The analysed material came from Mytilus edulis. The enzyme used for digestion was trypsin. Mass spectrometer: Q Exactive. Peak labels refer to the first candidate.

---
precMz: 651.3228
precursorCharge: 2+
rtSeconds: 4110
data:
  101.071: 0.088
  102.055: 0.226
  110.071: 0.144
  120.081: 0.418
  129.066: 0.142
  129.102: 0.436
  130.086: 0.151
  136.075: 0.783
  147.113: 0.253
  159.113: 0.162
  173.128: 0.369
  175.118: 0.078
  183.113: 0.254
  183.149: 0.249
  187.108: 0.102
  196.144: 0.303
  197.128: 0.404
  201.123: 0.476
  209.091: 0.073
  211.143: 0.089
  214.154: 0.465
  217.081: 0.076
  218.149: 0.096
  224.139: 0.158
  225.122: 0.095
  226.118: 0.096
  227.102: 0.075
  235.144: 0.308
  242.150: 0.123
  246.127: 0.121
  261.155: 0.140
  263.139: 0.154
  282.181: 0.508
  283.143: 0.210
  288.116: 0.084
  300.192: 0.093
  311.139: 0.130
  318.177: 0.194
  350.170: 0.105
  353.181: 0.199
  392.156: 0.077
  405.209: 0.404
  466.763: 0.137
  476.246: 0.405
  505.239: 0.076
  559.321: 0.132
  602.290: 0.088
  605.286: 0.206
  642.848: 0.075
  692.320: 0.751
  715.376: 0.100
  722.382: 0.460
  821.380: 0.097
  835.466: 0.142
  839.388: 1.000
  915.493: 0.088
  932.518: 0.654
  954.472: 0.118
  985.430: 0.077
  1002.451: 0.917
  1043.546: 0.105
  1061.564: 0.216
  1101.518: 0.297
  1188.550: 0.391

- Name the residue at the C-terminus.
  Lysine [K].

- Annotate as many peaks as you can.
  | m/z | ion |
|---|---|
| 147.113 | y1 +K |
| 261.155 | y2 +N |
| 318.177 | y3 +G |
| 405.209 | y4 +S |
| 476.246 | y5 +A |
| 605.286 | y6 +E |
| 692.320 | y7 +S |
| 839.388 | y8 +F |
| 1002.451 | y9 +Y |
| 1101.518 | y10 +V |
| 1188.550 | y11 +S |
| 201.123 | b2 +IS |
| 300.192 | b3 +V |
| 129.102 | y1-H2O |
| 130.086 | y1-NH3 |
| 821.380 | y8-H2O |
| 985.430 | y9-NH3 |
| 183.113 | b2-H2O |
| 282.181 | b3-H2O |
| 173.128 | a2 |
| 159.113 | internal-SV-CO |
| 187.108 | internal-SV |
| 217.081 | internal-SE |
| 235.144 | internal-VY-CO |
| 263.139 | internal-VY |
| 283.143 | internal-YF-CO |
| 311.139 | internal-YF |
| 350.170 | internal-SVY |
| 102.055 | imm(E) |
| 120.081 | imm(F) |
| 136.075 | imm(Y) |

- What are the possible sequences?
  ISVYFSEASGNK
Assignment confidence: 0.99
Alternatives: n/a